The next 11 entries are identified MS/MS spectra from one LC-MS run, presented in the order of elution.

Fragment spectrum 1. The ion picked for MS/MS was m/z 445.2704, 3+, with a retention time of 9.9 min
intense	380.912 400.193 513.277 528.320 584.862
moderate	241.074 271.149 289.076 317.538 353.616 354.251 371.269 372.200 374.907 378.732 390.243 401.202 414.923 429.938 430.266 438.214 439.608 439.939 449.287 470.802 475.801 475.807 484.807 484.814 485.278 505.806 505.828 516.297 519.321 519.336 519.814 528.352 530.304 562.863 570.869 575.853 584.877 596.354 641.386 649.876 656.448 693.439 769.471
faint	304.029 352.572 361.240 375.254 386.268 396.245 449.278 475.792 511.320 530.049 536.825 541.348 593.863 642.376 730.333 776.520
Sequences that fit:
1. RNELKKKASLF (confidence 99%)
Chemical formula: C60H104N18O16; From protein: Dematin (Dmtn, Q9WV69); Position in protein: 395-405
Assignments: 693.44 y6, 271.15 b2, 400.19 b3, 513.28 b4, 641.39 b5, 769.47 b6, 449.29 b7++, 484.81 b8++, 528.32 b9++, 584.86 b10++, 475.80 b8-H2O++, 519.32 b9-H2O++, 519.81 b9-NH3++, 575.85 b10-H2O++, 372.20 a3

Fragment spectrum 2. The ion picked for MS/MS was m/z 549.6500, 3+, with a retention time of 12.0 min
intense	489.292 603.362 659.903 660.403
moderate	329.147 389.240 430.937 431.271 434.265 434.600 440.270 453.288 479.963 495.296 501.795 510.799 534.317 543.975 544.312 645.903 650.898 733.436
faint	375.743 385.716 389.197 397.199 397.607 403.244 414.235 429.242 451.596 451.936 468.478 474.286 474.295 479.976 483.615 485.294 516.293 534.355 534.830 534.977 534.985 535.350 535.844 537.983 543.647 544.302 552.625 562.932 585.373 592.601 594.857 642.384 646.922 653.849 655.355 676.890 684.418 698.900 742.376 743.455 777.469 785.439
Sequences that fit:
1. HLRKLEKDGKIFY (confidence 99%)
Chemical formula: C77H123N21O19; From protein: Endoribonuclease LACTB2 (Lactb2, Q99KR3); Position in protein: 264-276
Assignments: 329.15 y2, 742.38 y6, 414.24 y10+++, 698.90 y11++, 535.35 b4, 777.47 b6, 389.24 b6++, 453.29 b7++, 510.80 b8++, 603.36 b10++, 659.90 b11++, 733.44 b12++, 501.80 b8-H2O++, 594.86 b10-NH3++, 650.90 b11-H2O++, 543.65 parent-H2O+++, 543.98 parent-NH3+++, 429.24 KDGK internal, 544.31 parent-NH3+++ iso1, 660.40 b11++ iso1

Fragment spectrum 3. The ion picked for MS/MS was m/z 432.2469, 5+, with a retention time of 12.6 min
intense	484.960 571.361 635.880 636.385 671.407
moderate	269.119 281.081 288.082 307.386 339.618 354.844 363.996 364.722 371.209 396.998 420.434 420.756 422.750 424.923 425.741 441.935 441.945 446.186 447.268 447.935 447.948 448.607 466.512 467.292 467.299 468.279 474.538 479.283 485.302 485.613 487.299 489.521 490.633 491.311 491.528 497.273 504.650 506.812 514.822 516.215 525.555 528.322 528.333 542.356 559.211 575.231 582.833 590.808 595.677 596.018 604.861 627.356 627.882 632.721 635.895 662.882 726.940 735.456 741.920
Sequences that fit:
1. (+42.01)-SDKSDLKAELERKKQRLA (confidence 90%)
Chemical formula: C91H161N29O31
Assignments: 487.30 y4, 514.82 y8++, 571.36 y9++, 635.88 y10++, 671.41 y11++, 447.94 y11+++, 735.46 y12++, 490.63 y12+++, 528.33 y13+++, 595.68 y15+++, 575.23 b5, 662.88 y11-NH3++, 726.94 y12-NH3++, 446.19 DKSD internal, 636.39 y10++ iso1

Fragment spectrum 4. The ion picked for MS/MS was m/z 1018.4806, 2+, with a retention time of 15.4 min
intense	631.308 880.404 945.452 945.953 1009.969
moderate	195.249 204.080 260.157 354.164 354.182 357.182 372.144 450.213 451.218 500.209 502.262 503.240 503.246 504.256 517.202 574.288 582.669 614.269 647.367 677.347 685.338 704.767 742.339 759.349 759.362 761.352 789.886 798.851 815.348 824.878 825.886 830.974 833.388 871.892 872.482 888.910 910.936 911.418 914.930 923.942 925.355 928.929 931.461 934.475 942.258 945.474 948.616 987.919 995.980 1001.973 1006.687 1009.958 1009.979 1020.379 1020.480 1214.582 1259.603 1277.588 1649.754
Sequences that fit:
1. SQPHQVEQTELQQDQLQ (confidence 90%)
Chemical formula: C84H134N26O33; From protein: Caprin-1 (Caprin1, Q60865); Position in protein: 549-565
Assignments: 260.16 y2, 503.25 y4, 631.31 y5, 759.36 y6, 910.94 y15++, 450.21 b4, 677.35 b6, 1277.59 b11, 824.88 b14++, 888.91 b15++, 945.45 b16++, 614.27 y5-NH3, 742.34 y6-NH3, 1259.60 b11-H2O, 880.40 b15-NH3++, 1009.98 parent-NH3++, 500.21 QQDQ internal, 945.95 b16++ iso1

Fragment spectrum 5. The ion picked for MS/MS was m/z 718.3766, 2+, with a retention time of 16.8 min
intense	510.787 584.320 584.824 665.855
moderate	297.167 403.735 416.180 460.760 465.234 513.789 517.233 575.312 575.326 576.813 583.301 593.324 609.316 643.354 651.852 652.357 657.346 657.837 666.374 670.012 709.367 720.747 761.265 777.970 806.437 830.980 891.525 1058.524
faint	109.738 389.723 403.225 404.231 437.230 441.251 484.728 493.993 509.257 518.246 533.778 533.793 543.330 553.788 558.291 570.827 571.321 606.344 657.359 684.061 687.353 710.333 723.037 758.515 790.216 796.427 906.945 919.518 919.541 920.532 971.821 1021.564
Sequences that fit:
1. RGNHKNVLTFYS (confidence 99%)
Chemical formula: C64H98N20O18; From protein: Solute carrier family 12 member 1 (Slc12a1, P55014); Position in protein: 1084-1095
Assignments: 416.18 y3, 517.23 y4, 465.23 b4, 593.32 b5, 806.44 b7, 919.52 b8, 510.79 b9++, 584.32 b10++, 665.86 b11++, 575.31 b5-H2O, 891.53 a8, 709.37 parent-H2O++, 584.82 b10++ iso1

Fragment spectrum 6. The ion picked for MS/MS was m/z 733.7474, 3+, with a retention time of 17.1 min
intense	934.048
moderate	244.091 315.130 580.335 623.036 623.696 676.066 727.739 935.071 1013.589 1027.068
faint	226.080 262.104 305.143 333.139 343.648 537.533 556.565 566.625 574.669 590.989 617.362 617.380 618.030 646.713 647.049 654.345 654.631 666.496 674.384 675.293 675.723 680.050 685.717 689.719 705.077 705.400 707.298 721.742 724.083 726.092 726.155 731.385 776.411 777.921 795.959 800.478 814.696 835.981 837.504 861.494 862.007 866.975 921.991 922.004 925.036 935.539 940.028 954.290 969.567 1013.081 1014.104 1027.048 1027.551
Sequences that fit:
1. SSSAPVASPNVRRLEYKPIK (confidence 90%)
Chemical formula: C97H163N29O29
Assignments: 800.48 y13++, 835.98 y14++, 934.05 y16++, 969.57 y17++, 646.71 y17+++, 1013.08 y18++, 675.72 y18+++, 262.10 b3, 333.14 b4, 776.41 b15++, 921.99 b17++, 1027.07 b19++, 925.04 y16-H2O++, 244.09 b3-H2O, 315.13 b4-H2O, 305.14 a4, 727.74 parent-H2O+++, 647.05 y17+++ iso1, 1013.59 y18++ iso1

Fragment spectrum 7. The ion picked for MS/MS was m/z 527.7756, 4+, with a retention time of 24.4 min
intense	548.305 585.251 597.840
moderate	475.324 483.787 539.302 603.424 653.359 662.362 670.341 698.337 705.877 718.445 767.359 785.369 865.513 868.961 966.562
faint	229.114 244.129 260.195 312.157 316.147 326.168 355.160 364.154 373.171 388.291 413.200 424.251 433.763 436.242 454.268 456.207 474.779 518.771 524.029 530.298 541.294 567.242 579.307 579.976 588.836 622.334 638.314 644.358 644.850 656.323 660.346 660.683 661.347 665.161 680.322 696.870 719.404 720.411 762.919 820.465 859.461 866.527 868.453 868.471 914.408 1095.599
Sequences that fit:
1. (+42.01)-SDKPDLSEVETFDKSKLK (confidence 99%)
Chemical formula: C92H150N22O34
Assignments: 260.20 y2, 388.29 y3, 475.32 y4, 603.42 y5, 718.45 y6, 865.51 y7, 966.56 y8, 483.79 y8++, 1095.60 y9, 548.31 y9++, 597.84 y10++, 662.36 y11++, 705.88 y12++, 868.45 y15++, 579.31 y15+++, 660.35 y17+++, 373.17 b3, 585.25 b5, 698.34 b6, 785.37 b7, 914.41 b8, 424.25 y7-H2O++, 474.78 y8-H2O++, 539.30 y9-H2O++, 588.84 y10-H2O++, 653.36 y11-H2O++, 696.87 y12-H2O++, 859.46 y15-H2O++, 355.16 b3-H2O, 567.24 b5-H2O, 680.32 b6-H2O, 767.36 b7-H2O, 670.34 a6, 244.13 DK internal, 326.17 PDL internal, 413.20 PDLS internal, 454.27 KPDL internal, 456.21 DKPD internal, 660.68 y17+++ iso1

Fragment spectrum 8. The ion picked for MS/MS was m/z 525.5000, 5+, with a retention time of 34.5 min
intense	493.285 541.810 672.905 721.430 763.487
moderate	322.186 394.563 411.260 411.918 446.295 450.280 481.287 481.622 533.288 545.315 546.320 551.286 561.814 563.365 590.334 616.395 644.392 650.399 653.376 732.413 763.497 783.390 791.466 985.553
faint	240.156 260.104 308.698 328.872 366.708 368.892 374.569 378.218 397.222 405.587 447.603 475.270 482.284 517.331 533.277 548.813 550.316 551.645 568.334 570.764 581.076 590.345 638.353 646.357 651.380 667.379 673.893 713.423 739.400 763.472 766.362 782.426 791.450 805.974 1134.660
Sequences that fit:
1. SALMQKFTFKPPINEKLSLKFR (confidence 90%)
Chemical formula: C123H199N31O30S; From protein: Cytochrome P450 2J5 (Cyp2j5, O54749); Position in protein: 462-483
Assignments: 322.19 y2, 450.28 y3, 563.37 y4, 650.40 y5, 763.49 y6, 446.30 y7++, 1134.66 y9, 672.91 y11++, 721.43 y12++, 481.29 y12+++, 551.29 PPINE internal, 481.62 y12+++ iso1
Probably mixed in: AGRIFVFEPPPGVKANMLR [z=4] - 533.29 y4, 545.32 b5, 644.39 b6, 732.41 y6, 791.45 b7

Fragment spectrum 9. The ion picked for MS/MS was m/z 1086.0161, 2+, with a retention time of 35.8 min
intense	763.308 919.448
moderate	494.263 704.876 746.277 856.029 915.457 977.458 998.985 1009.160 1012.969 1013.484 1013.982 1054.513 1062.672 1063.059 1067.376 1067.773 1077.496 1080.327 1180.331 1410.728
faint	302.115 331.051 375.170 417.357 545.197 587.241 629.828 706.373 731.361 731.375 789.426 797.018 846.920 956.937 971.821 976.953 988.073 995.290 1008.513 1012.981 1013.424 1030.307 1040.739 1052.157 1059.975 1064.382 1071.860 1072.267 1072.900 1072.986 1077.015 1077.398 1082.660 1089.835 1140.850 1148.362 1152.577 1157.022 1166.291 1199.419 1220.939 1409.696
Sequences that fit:
1. AFDPSNMPPGIEPSPDKMLQ (confidence 90%)
Chemical formula: C95H147N23O31S2
Assignments: 731.38 y6, 915.46 y8, 919.45 y17++, 976.95 y18++, 763.31 b7, 1012.98 b19++, 746.28 b7-NH3, 1077.02 parent-H2O++, 1077.50 parent-NH3++, 375.17 DKM internal, 494.26 PPGIE internal, 1013.48 b19++ iso1, 1013.98 b19++ iso2

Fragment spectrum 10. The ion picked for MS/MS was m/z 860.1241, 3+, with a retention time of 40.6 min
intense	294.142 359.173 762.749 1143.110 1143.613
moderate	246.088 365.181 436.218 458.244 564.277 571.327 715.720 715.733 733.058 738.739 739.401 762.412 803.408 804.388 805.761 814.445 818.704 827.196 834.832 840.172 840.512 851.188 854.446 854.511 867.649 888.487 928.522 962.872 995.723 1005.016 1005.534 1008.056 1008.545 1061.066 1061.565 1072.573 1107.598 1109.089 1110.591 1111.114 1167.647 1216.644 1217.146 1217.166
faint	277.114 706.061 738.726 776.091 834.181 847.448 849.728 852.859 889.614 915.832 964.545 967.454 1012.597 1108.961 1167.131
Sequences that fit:
1. NMIVIVLGHHLGKDFTPAAQAAFQ (confidence 90%)
Chemical formula: C118H184N32O31S
Assignments: 294.14 y2, 365.18 y3, 436.22 y4, 564.28 y5, 803.41 y8, 1061.07 y20++, 1110.59 y21++, 1167.13 y22++, 246.09 b2, 359.17 b3, 458.24 b4, 571.33 b5, 840.51 b8, 888.49 b16++, 1008.06 b19++, 1107.60 b21++, 1143.11 b22++, 1216.64 b23++, 277.11 y2-NH3, 854.45 parent-NH3+++, 1061.57 y20++ iso1, 1143.61 b22++ iso1, 1217.15 b23++ iso1

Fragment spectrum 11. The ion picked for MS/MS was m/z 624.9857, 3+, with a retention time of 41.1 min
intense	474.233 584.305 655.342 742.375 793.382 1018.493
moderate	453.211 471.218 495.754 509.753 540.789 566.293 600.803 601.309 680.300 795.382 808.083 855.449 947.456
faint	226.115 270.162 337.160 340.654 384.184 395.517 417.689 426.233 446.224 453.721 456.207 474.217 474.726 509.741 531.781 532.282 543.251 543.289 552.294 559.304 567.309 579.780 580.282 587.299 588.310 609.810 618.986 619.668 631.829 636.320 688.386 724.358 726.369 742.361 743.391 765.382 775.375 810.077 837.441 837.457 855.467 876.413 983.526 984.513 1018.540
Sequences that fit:
1. AAGHLDDLPGALSALSDLH (confidence 99%)
Chemical formula: C81H129N23O28
Assignments: 384.18 y3, 471.22 y4, 584.31 y5, 655.34 y6, 742.38 y7, 855.45 y8, 983.53 y10, 540.79 y11++, 601.31 y18+++, 337.16 b4, 680.30 b7, 340.65 b7++, 793.38 b8, 947.46 b10, 474.23 b10++, 1018.49 b11, 509.75 b11++, 566.29 b12++, 609.81 b13++, 453.21 y4-H2O, 724.36 y7-H2O, 531.78 y11-H2O++, 775.38 b8-H2O, 600.80 b13-H2O++, 636.32 b14-H2O++, 618.99 parent-H2O+++, 426.23 PGALS internal

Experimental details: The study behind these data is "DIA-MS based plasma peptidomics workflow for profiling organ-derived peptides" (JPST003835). Sample source (organism): Mus musculus. Sample details: material: kidney; extract: endogenous peptide extract. Enzyme: none (no digestion step). The spectra were recorded on timsTOF HT.